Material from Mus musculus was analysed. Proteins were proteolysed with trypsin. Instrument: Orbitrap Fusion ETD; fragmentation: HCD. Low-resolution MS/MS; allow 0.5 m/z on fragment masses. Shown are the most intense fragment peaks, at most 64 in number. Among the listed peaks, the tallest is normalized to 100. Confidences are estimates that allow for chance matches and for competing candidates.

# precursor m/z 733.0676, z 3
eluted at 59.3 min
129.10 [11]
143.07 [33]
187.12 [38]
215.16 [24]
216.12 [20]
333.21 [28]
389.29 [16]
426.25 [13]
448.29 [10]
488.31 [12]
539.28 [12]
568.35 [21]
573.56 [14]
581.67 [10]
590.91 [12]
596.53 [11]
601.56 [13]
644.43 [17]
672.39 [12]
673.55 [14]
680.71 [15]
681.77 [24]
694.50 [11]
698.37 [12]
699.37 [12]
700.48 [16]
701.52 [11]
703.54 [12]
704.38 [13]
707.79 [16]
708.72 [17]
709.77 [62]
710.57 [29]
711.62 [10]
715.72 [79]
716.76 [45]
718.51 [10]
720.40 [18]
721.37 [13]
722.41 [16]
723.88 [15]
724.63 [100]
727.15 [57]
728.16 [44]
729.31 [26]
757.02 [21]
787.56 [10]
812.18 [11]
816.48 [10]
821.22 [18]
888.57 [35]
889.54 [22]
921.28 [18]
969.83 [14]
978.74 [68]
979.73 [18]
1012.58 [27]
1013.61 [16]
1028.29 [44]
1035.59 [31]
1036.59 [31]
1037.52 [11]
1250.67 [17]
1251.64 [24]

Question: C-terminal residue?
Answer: Lysine (K)

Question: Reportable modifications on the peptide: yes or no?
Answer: Yep: carbamylation on the N-terminus.

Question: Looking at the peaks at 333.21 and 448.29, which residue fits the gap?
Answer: A residue mass of 115.03, that of aspartate (D), matches the observed gap of 115.08.

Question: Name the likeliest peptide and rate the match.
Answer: (carb)-VVDSLQLTGTKPVATPVDWK, probability 85%; else something unlisted, probability 15%

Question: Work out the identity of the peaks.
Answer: 129.10 -> y1-H2O, 143.07 -> b1, 333.21 -> y2, 426.25 -> b4-H2O, 448.29 -> y3, 539.28 -> b5-H2O, 644.43 -> y5, 700.48 -> y13++, 757.02 -> y14++, 816.48 -> y7, 821.22 -> y15++, 921.28 -> y17++, 978.74 -> y18++, 1012.58 -> y9, 1013.61 -> y9 isotope, 1028.29 -> y19++

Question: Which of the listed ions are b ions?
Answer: b1.

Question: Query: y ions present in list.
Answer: y2, y3, y5, y7, y9, y13, y14, y15, y17, y18 and y19.

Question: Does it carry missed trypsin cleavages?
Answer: None present.

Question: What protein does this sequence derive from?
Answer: Peroxiredoxin-6 (Prdx6, O08709), residues 163 to 182.